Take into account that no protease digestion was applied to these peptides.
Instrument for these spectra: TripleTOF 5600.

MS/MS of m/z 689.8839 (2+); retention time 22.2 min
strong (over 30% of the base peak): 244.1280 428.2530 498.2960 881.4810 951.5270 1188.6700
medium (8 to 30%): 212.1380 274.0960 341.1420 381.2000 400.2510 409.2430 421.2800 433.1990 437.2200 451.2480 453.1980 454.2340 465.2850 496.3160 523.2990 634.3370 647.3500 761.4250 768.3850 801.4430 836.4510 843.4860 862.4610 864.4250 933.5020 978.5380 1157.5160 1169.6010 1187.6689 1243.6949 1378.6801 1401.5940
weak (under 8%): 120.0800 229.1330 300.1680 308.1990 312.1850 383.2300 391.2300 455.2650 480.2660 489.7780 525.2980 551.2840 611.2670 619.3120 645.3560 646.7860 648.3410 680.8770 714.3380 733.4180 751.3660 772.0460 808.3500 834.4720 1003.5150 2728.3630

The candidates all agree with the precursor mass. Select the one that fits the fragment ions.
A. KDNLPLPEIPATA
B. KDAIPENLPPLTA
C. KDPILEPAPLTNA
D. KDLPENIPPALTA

Answer: B
Matches among the b and y ions: 3 for A, 10 for B, 2 for C and 3 for D.

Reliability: 0.99
Identified fragments: 498.2960 y(5); 951.5270 y(9); 244.1280 b(2) +KD; 428.2530 b(4) +AI; 525.2980 b(5) +P; 768.3850 b(7) +EN; 881.4810 b(8) +L; 978.5380 b(9) +P; 489.7780 b(9)²⁺; 1188.6700 b(11) +PL; 645.3560 b(12)²⁺ +T; 383.2300 y(4)-H2O; 836.4510 y(8)-H2O; 933.5020 y(9)-H2O; 751.3660 b(7)-NH3; 680.8770 p-H2O²⁺; 308.1990 int. LPP; 454.2340 int. IPEN; 551.2840 int. PENLP; 648.3410 int. PENLPP